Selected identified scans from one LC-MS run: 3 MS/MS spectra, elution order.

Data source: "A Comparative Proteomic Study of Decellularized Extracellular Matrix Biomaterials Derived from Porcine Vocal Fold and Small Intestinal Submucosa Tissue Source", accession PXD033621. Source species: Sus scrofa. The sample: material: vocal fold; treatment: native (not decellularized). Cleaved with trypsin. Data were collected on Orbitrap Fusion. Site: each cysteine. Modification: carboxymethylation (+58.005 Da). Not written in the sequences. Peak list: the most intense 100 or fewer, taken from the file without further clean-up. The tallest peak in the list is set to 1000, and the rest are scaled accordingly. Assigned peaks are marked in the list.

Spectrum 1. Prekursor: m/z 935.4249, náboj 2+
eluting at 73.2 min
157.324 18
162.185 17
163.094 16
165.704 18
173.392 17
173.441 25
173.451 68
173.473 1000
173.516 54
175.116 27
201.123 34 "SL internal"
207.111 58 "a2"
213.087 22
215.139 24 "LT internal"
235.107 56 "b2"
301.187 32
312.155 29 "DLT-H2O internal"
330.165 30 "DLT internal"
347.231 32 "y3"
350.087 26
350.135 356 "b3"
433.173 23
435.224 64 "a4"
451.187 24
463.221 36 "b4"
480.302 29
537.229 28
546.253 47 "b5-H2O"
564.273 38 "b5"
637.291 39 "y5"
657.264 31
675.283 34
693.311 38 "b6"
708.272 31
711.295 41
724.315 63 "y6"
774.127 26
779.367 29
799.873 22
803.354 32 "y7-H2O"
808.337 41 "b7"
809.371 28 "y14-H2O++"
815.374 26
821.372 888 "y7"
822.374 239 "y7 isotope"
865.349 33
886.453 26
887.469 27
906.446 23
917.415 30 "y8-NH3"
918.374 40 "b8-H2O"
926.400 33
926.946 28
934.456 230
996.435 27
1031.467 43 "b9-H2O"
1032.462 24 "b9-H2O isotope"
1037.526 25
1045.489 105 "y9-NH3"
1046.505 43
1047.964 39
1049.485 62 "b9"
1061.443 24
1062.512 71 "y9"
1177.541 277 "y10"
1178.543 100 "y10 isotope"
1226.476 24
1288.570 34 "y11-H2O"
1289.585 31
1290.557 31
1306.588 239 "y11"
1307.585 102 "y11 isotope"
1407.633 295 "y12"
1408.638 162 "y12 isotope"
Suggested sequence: YADLTEDQLPSCESLK (prob. 99%)
Protein: Phosphoglycerate mutase (PGAM1, A0A8D0Z3F2); Observed mass: 1868.835 Da; Residues the ladder does not order: Y1-A2, Q8-L9, C12-E13, S14-K16

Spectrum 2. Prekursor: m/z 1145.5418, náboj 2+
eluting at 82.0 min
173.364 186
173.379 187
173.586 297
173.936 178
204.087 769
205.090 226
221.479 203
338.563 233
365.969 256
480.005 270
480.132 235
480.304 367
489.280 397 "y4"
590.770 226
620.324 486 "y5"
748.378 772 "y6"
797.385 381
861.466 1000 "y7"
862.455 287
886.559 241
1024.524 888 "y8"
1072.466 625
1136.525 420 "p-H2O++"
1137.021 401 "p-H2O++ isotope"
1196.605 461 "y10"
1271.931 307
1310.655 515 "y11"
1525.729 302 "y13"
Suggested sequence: FTISSDNSQNTAYLQMNSLR (prob. 90%)
Observed mass: 2289.069 Da; Residues the ladder does not order: F1-N7, S8-Q9, T11-A12, N17-R20

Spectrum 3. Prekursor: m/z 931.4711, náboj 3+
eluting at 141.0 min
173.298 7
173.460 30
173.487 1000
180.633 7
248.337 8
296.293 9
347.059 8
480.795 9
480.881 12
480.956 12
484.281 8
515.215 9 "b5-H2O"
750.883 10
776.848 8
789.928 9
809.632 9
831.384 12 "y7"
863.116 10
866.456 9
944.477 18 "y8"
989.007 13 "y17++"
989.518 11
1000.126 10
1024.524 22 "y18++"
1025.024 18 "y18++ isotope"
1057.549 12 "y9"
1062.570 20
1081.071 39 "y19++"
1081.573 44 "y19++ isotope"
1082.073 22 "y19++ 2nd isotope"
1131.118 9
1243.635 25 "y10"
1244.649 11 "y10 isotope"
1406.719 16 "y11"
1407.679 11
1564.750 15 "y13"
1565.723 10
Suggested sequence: STQDTVIALDALSAYWILSHTTEEK (prob. 90%)
Observed mass: 2791.391 Da; Residues the ladder does not order: S1-V6, L9-L12, S13-A14, S19-K25